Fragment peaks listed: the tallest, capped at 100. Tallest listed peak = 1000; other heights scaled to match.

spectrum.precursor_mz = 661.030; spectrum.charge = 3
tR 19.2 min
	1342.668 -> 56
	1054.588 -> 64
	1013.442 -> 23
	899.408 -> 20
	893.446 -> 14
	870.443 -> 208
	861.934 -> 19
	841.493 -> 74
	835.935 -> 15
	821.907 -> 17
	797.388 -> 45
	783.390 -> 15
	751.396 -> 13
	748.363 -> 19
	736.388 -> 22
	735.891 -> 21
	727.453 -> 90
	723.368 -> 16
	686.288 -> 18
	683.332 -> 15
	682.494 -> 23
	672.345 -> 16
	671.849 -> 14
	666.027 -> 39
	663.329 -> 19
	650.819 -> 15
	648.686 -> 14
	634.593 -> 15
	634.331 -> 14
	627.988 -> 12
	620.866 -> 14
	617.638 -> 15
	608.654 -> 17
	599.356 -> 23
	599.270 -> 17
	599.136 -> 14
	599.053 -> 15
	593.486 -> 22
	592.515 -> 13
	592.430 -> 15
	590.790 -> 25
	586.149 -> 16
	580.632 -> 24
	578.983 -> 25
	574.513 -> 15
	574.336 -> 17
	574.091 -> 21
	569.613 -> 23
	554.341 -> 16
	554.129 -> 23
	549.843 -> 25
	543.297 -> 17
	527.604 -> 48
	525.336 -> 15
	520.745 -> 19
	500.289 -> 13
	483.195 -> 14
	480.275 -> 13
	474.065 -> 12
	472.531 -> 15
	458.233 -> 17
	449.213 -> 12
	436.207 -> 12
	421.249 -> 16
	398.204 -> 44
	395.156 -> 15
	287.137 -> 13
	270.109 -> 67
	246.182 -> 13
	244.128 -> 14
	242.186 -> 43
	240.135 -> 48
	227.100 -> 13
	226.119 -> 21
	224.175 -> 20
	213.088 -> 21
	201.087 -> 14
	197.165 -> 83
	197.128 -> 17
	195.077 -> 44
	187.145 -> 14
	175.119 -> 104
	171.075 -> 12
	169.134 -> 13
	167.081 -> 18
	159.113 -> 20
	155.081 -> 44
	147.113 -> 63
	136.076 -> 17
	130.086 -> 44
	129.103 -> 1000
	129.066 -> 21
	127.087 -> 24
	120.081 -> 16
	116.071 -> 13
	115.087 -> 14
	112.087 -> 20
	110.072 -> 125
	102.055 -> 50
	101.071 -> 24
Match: KIPGDKC[Carbamidomethyl]QGGVNPVREVK
P(correct): 90%
Modified residues: carbamidomethylation on C7; Molecular formula: C84H145N27O26S; Monoisotopic mass: 1980.0575 Da; Cleavages seen: 9 of 17; Measured neutral mass: 1980.068 Da
Marked peaks:
Q immonium 101.07
E immonium 102.06
R-NH3 immonium 112.09
y1-H2O+ 129.10
y1-NH3+ 130.09
y1+ 147.11
b2-H2O+ 224.18
b2+ 242.19
y2+ 246.18
internal PGD 270.11
internal PGDK 398.20
y7++ 421.25
y16+++ 580.63
y12-NH3++ 663.33
y12++ 671.85
y12++ isotope 672.35
internal PGDKC[Carbamidomethyl]Q 686.29
y6+ 727.45
y13++ 735.89
y13++ isotope 736.39
y15++ 821.91
y7+ 841.49
y16-NH3++ 861.93
y16++ 870.44
y10+ 1054.59
y12+ 1342.67

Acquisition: The sample under study is from Homo sapiens. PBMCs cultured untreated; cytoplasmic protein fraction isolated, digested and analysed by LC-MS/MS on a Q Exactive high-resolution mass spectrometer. The protease here was trypsin. Fragmented using HCD.